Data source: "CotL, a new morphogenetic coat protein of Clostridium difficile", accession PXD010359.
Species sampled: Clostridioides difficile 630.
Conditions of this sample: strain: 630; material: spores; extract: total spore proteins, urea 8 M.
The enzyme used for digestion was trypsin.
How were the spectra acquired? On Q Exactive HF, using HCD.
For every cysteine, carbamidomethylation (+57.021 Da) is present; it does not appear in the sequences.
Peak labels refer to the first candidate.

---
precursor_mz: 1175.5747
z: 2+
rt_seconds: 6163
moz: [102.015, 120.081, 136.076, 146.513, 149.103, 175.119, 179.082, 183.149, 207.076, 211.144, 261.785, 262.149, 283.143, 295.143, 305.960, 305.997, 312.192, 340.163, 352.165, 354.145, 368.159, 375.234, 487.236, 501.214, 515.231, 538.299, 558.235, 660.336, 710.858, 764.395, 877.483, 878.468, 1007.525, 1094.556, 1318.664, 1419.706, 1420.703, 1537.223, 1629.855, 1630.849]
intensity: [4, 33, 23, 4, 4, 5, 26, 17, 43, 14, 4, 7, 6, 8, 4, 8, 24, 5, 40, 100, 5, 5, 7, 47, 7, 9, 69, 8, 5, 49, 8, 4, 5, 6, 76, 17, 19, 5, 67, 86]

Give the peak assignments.
175.119: y1 +R, 262.149: y2 +S, 375.234: y3 +L, 538.299: y4 +Y, 764.395: y6 +PE, 877.483: y7 +L, 1318.664: y11, 1419.706: y12 +T, 1629.855: y14 +PI, 207.076: b1 +(carb)-Y, 354.145: b2 +F, 501.214: b3 +F, 558.235: b4 +G, 179.082: a1, 183.149: int. PI-CO, 211.144: int. PI, 295.143: int. FF, 312.192: int. PIT, 352.165: int. FFG, 368.159: int. FGY, 515.231: int. FFGY, 120.081: immonium F, 136.076: immonium Y, 1420.703: y12 iso1, 1630.849: y14 iso1

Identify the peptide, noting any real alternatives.
(carb)-YFFGYPITPQSELPEYLSR (0.90)

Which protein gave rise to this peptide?
Ferredoxin/flavodoxin oxidoreductase,alpha subunit (CD630_01160, Q18CK8), residues 23 to 41.

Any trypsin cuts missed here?
Zero.